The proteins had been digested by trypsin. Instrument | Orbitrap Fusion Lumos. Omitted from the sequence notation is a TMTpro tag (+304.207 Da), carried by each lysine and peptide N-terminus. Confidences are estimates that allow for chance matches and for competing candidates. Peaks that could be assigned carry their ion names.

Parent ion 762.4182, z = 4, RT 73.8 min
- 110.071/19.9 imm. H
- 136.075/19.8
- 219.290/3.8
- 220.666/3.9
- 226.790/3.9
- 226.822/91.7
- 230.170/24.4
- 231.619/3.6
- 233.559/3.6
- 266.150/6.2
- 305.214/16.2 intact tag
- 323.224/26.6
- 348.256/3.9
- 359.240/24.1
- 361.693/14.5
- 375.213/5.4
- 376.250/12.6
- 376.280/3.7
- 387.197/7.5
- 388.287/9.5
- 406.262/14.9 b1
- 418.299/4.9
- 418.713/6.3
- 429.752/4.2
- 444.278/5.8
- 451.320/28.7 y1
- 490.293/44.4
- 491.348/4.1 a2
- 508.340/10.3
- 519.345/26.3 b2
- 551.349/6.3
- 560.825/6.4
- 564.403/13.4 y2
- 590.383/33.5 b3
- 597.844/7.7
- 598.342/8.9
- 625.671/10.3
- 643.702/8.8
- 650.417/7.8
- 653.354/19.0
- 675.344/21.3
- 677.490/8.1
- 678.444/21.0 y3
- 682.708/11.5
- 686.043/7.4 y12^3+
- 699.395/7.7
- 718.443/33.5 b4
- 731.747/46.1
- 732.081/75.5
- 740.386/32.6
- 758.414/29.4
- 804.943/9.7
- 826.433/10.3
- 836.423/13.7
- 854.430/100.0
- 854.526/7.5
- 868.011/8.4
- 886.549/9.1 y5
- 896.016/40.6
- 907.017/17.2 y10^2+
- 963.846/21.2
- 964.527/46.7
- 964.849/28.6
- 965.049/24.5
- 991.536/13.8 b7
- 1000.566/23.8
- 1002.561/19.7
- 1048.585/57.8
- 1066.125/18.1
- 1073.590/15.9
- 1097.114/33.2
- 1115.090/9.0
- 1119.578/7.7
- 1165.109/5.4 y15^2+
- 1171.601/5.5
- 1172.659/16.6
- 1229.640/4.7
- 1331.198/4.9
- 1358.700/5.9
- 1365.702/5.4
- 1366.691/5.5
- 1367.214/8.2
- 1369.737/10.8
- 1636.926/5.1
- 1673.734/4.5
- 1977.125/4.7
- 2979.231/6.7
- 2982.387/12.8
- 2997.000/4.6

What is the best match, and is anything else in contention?
TLAQTGN(+0.98)GWMTFKDHANLK
Confidence: firm

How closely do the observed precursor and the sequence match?
Theoretical m/z 762.4205; mass error -3.0 ppm.